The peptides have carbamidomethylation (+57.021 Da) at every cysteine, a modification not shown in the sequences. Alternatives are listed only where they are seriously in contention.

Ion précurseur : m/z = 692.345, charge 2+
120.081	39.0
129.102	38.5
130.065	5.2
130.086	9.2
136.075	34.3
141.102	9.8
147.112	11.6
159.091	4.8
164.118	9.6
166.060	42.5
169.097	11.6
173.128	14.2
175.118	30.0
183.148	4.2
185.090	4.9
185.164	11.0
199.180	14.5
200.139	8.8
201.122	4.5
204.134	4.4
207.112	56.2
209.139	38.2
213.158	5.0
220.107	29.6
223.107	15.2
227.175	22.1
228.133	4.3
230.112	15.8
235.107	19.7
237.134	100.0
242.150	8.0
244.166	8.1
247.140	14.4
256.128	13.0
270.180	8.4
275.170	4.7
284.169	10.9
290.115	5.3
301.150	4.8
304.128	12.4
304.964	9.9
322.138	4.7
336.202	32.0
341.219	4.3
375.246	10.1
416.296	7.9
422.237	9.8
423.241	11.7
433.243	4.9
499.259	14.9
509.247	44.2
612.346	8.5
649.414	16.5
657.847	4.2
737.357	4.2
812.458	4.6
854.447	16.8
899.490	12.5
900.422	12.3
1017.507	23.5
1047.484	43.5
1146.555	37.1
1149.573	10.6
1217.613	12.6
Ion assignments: 120.081 [F immonium]; 129.102 [y1-H2O]; 130.086 [y1-NH3]; 136.075 [Y immonium]; 147.112 [y1]; 207.112 [a2]; 235.107 [b2]; 284.169 [y2]; 304.128 [b3-H2O]; 322.138 [b3]; 499.259 [y4]; 612.346 [y5]; 812.458 [y7]; 899.490 [y8]; 1149.573 [y10]
Candidate sequences:
- SFSYSSLLSQHK: high
PTMs: none
Calculated mass: 1382.6830 Da
Matched intensity: 27%
Bonds covered: 8 of 11
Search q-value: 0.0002
Protein: Zinc finger protein 62 (Zfp62, Q8C827)
Protein positions: 727-738
Species: Mus musculus

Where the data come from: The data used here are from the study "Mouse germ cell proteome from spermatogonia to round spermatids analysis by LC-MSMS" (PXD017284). In terms of species, the sample is from Mus musculus. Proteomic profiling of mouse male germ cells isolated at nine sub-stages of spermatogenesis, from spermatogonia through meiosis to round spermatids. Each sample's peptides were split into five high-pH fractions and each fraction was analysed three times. Sample conditions: material: male germ cells; fraction: fraction 5. enzyme=trypsin. Data were collected with HCD fragmentation on Q Exactive HF.